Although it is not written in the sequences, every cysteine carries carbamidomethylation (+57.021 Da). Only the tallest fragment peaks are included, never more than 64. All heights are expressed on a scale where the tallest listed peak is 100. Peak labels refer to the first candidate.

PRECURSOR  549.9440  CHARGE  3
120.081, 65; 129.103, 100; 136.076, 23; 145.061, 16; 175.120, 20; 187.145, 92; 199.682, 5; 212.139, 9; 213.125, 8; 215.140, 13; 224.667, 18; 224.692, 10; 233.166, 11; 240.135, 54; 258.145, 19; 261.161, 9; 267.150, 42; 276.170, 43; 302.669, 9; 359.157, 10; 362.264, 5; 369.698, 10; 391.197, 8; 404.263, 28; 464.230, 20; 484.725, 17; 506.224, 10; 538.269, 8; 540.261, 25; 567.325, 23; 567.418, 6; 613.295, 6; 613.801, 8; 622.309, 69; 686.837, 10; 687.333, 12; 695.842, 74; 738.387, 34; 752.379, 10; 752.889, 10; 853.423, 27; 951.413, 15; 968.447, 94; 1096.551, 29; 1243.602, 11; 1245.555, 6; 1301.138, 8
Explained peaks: immonium F (120.08) | immonium Y (136.08) | b1+ (145.06) | y1+ (175.12) | IF-CO internal (233.17) | b2-H2O+ (240.14) | b2+ (258.15) | IF internal (261.16) | y2+ (276.17) | KDD internal (359.16) | y6++ (369.70) | FKD internal (391.20) | y3+ (404.26) | y11+++ (464.23) | y8++ (484.73) | FKDD internal (506.22) | FFKD internal (538.27) | y9-NH3++ (540.26) | y4+ (567.33) | y10-H2O++ (613.30) | y10-NH3++ (613.80) | y10++ (622.31) | b11++ (686.84) | y11-NH3++ (687.33) | y11++ (695.84) | y6+ (738.39) | y12++ (752.38) | y7+ (853.42) | y8-NH3+ (951.41) | y8+ (968.45) | y9+ (1096.55) | y10+ (1243.60)
Interpretation: (carb)-TIFFKDDGNYKTR (confidence 0.90)
Modified residues: carbamylation on the N-terminus
Error: +3.0 ppm
Cleavages seen: 11 of 12
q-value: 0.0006
From protein: Green fluorescent protein (GFP, P42212)
Residues: 97-109
Species: Aequorea victoria
Precursor neutral mass: 1646.810 Da

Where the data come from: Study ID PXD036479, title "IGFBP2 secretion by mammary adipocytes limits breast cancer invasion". Sample from Homo sapiens. Conditions of this sample: material: conditioned medium; extract: GFP-trap immunoprecipitation after DTBP cross-linking. The protease here was trypsin. Fragmentation: HCD; instrument: Q Exactive HF.